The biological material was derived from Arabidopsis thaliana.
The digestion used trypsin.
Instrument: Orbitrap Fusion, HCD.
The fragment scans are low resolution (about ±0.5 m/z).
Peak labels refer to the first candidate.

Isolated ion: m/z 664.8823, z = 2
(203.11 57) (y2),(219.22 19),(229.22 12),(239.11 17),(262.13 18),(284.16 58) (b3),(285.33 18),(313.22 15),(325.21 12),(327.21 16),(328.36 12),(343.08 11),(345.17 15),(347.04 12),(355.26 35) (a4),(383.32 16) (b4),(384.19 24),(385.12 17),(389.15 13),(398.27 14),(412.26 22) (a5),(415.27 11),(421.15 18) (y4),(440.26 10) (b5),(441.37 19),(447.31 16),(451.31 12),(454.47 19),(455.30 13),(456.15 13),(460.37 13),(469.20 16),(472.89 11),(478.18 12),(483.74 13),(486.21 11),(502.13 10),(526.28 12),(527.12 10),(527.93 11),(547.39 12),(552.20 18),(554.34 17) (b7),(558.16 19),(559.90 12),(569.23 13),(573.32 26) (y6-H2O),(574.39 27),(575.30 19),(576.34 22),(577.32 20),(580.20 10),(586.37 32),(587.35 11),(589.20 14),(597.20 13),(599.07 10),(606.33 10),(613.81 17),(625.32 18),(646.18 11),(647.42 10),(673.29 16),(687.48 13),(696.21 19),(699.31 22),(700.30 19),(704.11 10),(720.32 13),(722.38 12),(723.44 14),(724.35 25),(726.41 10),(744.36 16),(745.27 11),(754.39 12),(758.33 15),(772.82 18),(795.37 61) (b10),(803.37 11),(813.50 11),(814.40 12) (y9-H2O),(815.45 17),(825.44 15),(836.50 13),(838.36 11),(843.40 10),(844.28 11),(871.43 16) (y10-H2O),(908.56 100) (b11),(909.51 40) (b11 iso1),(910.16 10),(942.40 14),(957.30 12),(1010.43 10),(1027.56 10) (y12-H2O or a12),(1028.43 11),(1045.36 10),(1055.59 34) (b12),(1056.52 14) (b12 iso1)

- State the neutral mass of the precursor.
  That works out to 1327.750 Da: (m/z − 1.00728) × 2.

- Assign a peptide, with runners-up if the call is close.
  1. IAVVGGGPSGLFAAL	very high, 99%